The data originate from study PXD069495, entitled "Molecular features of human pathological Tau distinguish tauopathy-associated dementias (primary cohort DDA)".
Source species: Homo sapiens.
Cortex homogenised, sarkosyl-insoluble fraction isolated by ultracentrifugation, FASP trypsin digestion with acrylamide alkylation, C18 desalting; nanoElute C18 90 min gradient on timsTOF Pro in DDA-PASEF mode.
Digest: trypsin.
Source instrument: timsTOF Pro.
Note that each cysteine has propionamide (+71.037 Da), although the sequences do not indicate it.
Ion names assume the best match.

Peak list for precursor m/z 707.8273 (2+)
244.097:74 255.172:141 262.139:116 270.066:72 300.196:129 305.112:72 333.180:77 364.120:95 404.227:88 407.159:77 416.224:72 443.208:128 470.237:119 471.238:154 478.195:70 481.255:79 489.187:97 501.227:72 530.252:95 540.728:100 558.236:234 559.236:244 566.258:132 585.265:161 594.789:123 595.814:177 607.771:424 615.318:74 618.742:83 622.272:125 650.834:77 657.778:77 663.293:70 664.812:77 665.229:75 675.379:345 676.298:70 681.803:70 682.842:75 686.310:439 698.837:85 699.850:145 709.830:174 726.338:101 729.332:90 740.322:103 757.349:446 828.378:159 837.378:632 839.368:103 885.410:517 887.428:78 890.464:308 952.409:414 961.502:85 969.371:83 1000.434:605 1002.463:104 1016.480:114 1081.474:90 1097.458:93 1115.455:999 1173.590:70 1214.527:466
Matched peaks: y2 (262.139), b3 (300.196), y3 (333.180), y9^2 (443.208), y4 (470.237), b5 (530.252), y11^2 (558.236), y5 (585.265), y12^2 (607.771), y6 (686.310), b8 (729.332), y7-17 (740.322), y7 (757.349), y8 (828.378), y9 (885.410), y10 (1000.434), y11-18 (1097.458), y11 (1115.455), y12 (1214.527)
Likeliest peptide: SLVDN[Deamidated]GAATDHADK, 99%
Share of listed intensity explained: 48%
Backbone bonds with an ion: 11 of 13
Organism: Homo sapiens
Neutral mass: 1413.640 Da